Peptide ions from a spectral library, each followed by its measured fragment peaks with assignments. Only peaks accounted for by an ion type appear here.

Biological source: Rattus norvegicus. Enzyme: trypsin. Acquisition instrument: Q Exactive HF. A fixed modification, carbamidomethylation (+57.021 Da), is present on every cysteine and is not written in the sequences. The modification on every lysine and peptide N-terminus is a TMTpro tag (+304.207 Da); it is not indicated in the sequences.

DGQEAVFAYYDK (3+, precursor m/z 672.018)
120.081:678 (imm. F)
136.076:479 (imm. Y)
191.118:34 (int. FA-CO)
219.113:35 (int. FA)
251.103:284 (int. YD-CO)
279.098:133 (int. YD)
305.214:171 (tag ion)
420.241:68 (b1)
451.320:367 (y1)
477.263:39 (b2)
566.347:325 (y2)
605.322:279 (b3)
729.411:276 (y3)
734.364:691 (b4)
777.402:70 (a5)
805.401:999 (b5)
876.475:46 (a6)
892.474:136 (y4)
904.468:445 (b6)
963.510:63 (y5)
1122.575:53 (b8)
Chance of being right: 0.99

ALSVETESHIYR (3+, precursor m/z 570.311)
110.071:603 (imm. H)
136.076:212 (imm. Y)
173.128:59 (int. LS-CO)
175.119:255 (y1)
201.124:44 (int. LS)
203.103:52 (int. ET-CO)
213.087:68 (int. ET-H2O)
223.155:44 (int. HI-CO)
225.098:87 (int. SH)
231.098:45 (int. ET)
251.150:46 (int. HI)
305.215:220 (tag ion)
348.257:73 (a1)
376.252:352 (b1)
451.265:228 (y3)
489.336:431 (b2)
548.373:81 (a3)
558.357:425 (b3-H2O)
576.368:999 (b3)
588.326:356 (y4)
647.441:80 (a4)
657.426:147 (b4-H2O)
675.358:875 (y5)
675.435:363 (b4)
786.390:110 (y6-H2O)
804.401:403 (y6)
804.479:258 (b5)
887.438:66 (y7-H2O)
887.516:51 (b6-H2O)
905.448:684 (y7)
905.525:49 (b6)
1016.479:266 (y8-H2O)
1034.490:480 (y8)
1121.602:51 (b8)
1133.560:91 (y9)
1220.591:169 (y10)
1333.674:64 (y11)
Chance of being right: 0.99

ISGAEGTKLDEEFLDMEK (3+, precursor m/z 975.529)
305.214:482 (tag ion)
390.303:299 (a1)
418.298:703 (b1)
451.320:708 (y1)
505.330:186 (b2)
580.362:293 (y2)
633.389:191 (b4)
711.403:920 (y3)
762.432:352 (b5)
826.430:654 (y4)
939.514:419 (y5)
1086.583:403 (y6)
1215.626:193 (y7)
1344.667:444 (y8)
1352.803:382 (b8)
1459.695:282 (y9)
1465.884:201 (b9)
1572.781:203 (y10)
1580.914:999 (b10)
1709.955:319 (b11)
1838.997:917 (b12)
1986.066:605 (b13)
2099.151:300 (b14)
2163.149:289 (y13)
2214.179:917 (b15)
2474.261:323 (b17)
2507.284:600 (y17)
Chance of being right: 0.99

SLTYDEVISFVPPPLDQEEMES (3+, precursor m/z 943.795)
120.081:249 (imm. F)
136.076:68 (imm. Y)
201.123:33 (int. IS)
217.082:79 (y2-H2O)
245.077:82 (int. DE)
261.090:39 (int. EM)
279.098:51 (int. YD)
326.171:29 (int. PLD)
392.247:31 (b1)
405.250:51 (int. PPPL)
408.140:38 (int. YDE)
423.224:66 (int. PPLD)
505.331:65 (b2)
520.277:134 (int. PPPLD)
588.367:34 (b3-H2O)
606.376:158 (b3)
648.336:28 (int. PPPLDQ)
680.326:45 (int. PPLDQE)
712.313:31 (int. PLDQEE)
751.431:58 (b4-H2O)
769.442:165 (b4)
866.458:35 (b5-H2O)
884.469:356 (b5)
985.517:41 (a6)
995.500:49 (b6-H2O)
1013.511:999 (b6)
1084.582:37 (a7)
1094.571:27 (b7-H2O)
1112.580:519 (b7)
1174.493:119 (y10)
1225.665:104 (b8)
1253.530:32 (y11-H2O)
1271.547:270 (y11)
1294.686:182 (b9-H2O)
1312.695:76 (b9)
1441.756:54 (b10-H2O)
1558.835:31 (b11)
Chance of being right: 0.99